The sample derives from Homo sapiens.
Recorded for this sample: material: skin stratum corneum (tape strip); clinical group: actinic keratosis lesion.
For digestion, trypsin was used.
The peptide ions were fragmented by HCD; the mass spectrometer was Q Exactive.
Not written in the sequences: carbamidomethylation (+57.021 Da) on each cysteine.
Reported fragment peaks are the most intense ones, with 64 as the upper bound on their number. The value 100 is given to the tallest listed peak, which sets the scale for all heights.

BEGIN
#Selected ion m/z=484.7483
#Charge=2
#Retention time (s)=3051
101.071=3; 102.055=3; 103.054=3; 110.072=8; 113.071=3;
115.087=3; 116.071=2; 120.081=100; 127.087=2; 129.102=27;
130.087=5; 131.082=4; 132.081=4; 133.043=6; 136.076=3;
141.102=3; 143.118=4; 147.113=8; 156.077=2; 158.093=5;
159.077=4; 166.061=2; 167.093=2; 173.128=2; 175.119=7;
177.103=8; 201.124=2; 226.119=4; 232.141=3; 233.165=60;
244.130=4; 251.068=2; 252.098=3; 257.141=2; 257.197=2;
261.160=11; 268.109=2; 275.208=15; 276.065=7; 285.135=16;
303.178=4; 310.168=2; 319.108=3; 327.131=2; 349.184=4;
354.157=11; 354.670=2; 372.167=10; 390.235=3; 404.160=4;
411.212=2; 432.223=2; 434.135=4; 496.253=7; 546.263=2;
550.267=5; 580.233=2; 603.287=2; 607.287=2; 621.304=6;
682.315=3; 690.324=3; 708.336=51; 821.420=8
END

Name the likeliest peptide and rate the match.
FLSACDKK - 0.99

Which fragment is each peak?
120.081 = immonium F, 129.102 = y1-18, 130.087 = y1-17, 131.082 = int. SA-28, 133.043 = immonium C(cam), 147.113 = y1, 159.077 = int. SA, 173.128 = int. LS-28, 201.124 = int. LS, 233.165 = a2, 244.130 = int. DK, 257.197 = y2-18, 261.160 = b2, 275.208 = y2, 276.065 = int. CD, 319.108 = int. SAC, 354.670 = y6^2+, 390.235 = y3, 404.160 = int. CDK, 411.212 = y7^2+, 434.135 = int. SACD, 550.267 = y4, 603.287 = y5-18, 621.304 = y5, 690.324 = y6-18, 708.336 = y6, 821.420 = y7

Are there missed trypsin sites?
1, namely after K7.

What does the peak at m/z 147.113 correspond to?
Identity of m/z 147.113: y1 - the last residue (K), charge 1+.

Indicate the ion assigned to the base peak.
You are looking at immonium F at m/z 120.081, which corresponds to the immonium ion of phenylalanine.